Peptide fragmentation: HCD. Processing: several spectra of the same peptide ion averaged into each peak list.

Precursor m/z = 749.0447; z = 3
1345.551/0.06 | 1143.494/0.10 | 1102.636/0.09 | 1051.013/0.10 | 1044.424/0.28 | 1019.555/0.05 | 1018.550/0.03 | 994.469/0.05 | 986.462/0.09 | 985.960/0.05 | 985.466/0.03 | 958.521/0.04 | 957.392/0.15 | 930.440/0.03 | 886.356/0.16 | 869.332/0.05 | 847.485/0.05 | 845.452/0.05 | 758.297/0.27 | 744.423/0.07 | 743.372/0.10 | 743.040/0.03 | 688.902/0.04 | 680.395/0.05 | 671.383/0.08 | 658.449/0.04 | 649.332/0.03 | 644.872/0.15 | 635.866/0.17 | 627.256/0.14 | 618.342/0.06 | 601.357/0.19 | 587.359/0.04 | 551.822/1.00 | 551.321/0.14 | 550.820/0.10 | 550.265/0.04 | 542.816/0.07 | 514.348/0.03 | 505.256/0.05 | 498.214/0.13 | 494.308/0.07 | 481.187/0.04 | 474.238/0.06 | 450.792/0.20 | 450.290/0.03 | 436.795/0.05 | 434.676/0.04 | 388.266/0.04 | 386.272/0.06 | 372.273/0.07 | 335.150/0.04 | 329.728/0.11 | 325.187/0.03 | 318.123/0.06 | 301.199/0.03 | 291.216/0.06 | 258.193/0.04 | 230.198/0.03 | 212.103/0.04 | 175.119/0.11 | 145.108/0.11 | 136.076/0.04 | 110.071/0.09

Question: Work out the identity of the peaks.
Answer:
y1	175.119
y2	335.150
y3	498.214
y4	627.256
y5	758.297
y6	886.356
y7	957.392
y8	1044.424
y9	1143.494
y11	1345.551
y14(2+)	930.440
y15(2+)	994.469
b1	258.193
b3	658.449
b3(2+)	329.728
b4(2+)	386.272
b5(2+)	450.792
b6(2+)	494.308
b7	1102.636
b7(2+)	551.822
b8(2+)	601.357
b9(2+)	644.872
b10(2+)	680.395
b11(2+)	744.423
y2-NH3	318.123
y3-NH3	481.187
y6-NH3	869.332
y6-H2O(2+)	434.676
y15-H2O(2+)	985.466
y15-NH3(2+)	985.960
b7-H2O(2+)	542.816
b9-H2O(2+)	635.866
b10-H2O(2+)	671.383
a1	230.198
parent-H2O(3+)	743.040
parent-NH3(3+)	743.372
internal QK(itraq4)L	514.348
Y immonium	136.076
intact tag	145.108
y15-NH3(2+) 13C	986.462

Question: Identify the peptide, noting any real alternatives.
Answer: (itraq4)-IQK(itraq4)LESDVSAQMEYC(cam)R (0.99)

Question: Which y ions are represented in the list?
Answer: y1, y2, y3, y4, y5, y6, y7, y8, y9, y11, y14 and y15.

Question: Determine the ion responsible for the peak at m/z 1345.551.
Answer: The identity of the m/z 1345.551 peak is y11: the last 11 residues (SDVSAQMEYCR), charge 1+.